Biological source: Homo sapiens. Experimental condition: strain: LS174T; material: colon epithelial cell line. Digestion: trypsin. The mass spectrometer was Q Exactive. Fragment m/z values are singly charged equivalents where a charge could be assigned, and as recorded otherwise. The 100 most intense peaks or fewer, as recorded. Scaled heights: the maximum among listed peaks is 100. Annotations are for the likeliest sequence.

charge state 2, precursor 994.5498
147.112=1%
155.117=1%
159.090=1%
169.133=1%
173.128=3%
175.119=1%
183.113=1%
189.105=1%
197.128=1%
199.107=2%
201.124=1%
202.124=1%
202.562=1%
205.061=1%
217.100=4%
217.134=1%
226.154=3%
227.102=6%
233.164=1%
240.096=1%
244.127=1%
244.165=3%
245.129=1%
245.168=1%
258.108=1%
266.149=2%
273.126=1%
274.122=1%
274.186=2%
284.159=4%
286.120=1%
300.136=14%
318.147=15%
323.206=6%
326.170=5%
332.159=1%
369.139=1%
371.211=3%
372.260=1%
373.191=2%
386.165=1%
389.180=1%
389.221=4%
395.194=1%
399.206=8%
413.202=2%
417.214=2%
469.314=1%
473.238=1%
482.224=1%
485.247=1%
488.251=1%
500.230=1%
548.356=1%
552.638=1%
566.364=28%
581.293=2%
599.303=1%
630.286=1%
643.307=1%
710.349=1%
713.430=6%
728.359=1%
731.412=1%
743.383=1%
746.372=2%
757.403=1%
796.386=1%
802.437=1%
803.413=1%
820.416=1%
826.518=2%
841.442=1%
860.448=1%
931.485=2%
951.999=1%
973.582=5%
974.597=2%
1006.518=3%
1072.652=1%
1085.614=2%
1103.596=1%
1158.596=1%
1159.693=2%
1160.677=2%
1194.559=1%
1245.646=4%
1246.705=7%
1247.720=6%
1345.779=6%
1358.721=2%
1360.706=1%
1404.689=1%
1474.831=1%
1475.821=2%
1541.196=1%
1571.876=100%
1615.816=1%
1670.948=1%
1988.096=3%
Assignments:
147.112 y1
169.133 int VP-CO
173.128 int TV-CO
183.113 int TV-H2O
189.105 a2
197.128 int VP
199.107 int PE-CO
201.124 int TV
205.061 int CT
217.100 b2
217.134 int FP-CO
226.154 y2-H2O
227.102 int PE
244.165 y2
245.129 int FP
245.168 y2 isotope
300.136 b3-H2O
318.147 b3
323.206 int PPK
326.170 int VPE
372.260 y3
389.221 a4
399.206 b4-H2O
413.202 int PEVS
417.214 b4
469.314 y4
500.230 int PEVSS
566.364 y5
599.303 int PEVSSV
643.307 b6
713.430 y6
826.518 y7
973.582 y8
1072.652 y9
1159.693 y10
1246.705 y11
1345.779 y12
1474.831 y13
1571.876 y14
1670.948 y15
1988.096 precursor
Candidate: ICTVPEVSSVFIFPPKPK - very high
Mods: none | Molecular formula: C95H150N20O24S | Calculated mass: 1987.0853 Da | Precursor error: -0.1 ppm | Share of listed intensity explained: 79% | Cleavages seen: 16 of 17 | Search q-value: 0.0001 | Measured neutral mass: 1987.085 Da | Termini: one end was not made by the enzyme